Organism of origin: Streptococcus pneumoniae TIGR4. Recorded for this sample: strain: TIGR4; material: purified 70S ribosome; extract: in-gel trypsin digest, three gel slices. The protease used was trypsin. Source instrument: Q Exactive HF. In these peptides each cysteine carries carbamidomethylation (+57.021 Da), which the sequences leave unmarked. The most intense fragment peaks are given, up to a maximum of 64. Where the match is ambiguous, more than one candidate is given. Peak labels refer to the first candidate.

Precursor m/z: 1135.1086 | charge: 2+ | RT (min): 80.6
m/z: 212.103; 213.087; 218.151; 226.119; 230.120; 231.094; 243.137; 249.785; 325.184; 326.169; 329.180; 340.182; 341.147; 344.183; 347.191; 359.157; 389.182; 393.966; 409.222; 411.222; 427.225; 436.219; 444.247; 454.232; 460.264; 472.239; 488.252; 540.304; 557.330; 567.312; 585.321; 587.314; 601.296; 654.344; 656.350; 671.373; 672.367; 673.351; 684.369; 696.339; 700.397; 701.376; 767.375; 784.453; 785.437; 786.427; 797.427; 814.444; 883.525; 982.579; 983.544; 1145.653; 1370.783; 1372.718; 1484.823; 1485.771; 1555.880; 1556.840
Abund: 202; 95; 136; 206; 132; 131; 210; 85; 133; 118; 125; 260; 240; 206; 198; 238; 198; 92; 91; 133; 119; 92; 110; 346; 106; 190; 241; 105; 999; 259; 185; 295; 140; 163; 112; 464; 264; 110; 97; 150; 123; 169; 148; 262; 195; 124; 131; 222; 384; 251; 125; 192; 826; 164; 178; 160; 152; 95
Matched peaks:
mz,ion
218.15,y2
347.19,y3
557.33,y5
671.37,y6
784.45,y7
883.53,y8
982.58,y9
1145.65,y10
1370.78,y12
1484.82,y13
359.16,b4
472.24,b5
585.32,b6
1485.77,b14
329.18,y3-H2O
540.30,y5-NH3
654.34,y6-NH3
212.10,b3-H2O
341.15,b4-H2O
454.23,b5-H2O
567.31,b6-H2O
444.25,a5
226.12,internal-PQ
243.14,internal-EL
326.17,internal-TEL-H2O
344.18,internal-TEL
389.18,internal-PQY
411.22,internal-PLEA
488.25,internal-PQYV
Putative peptide: GATELLEANPQYVVLNPLEAK (very high)
PTMs: none | Formula: C102H165N25O33 | Calculated mass: 2268.2002 Da | Precursor error: +1.1 ppm | Matched intensity: 64% | Observed mass: 2268.203 Da | Order not shown by the fragments: G1-E4, E7-A8, P10-Q11, P17-L18, A20-K21